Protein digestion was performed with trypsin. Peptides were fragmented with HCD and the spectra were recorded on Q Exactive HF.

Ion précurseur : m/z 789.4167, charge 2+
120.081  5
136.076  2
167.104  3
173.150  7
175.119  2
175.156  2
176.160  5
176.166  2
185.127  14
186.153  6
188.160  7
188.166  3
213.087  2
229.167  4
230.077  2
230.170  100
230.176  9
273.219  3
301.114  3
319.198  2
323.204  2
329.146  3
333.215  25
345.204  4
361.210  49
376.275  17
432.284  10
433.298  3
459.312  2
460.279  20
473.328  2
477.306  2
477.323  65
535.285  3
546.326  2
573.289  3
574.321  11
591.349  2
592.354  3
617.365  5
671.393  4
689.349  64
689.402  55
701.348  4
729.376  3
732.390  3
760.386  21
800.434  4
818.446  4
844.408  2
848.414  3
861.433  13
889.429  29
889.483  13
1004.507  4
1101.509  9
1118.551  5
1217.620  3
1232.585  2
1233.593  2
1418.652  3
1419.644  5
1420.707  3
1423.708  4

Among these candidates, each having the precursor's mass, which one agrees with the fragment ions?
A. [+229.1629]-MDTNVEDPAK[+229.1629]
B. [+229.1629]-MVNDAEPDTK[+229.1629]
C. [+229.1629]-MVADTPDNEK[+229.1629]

Best fit: B

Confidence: 99%
Fragment annotation: tag ion = 230.170 | y2 = 477.323 | b4 = 689.349 | y4 = 689.402 | b1 = 361.210 | b6 = 889.429 | a1 = 333.215 | b5 = 760.386 | b2 = 460.279 | y1 = 376.275 | y6 = 889.483 | a6 = 861.433 | b3 = 574.321 | a2 = 432.284 | b8 = 1101.509 | y8 = 1118.551 | y4-H2O = 671.393 | y7 = 1004.507 | y5 = 818.446 | y5-H2O = 800.434 | int(NDA) = 301.114 | y9 = 1217.620 | a5 = 732.390 | y3 = 592.354 | int(VND) = 329.146 | a3 = 546.326 | int(ND) = 230.077 | y2-H2O = 459.312 | int(PD) = 213.087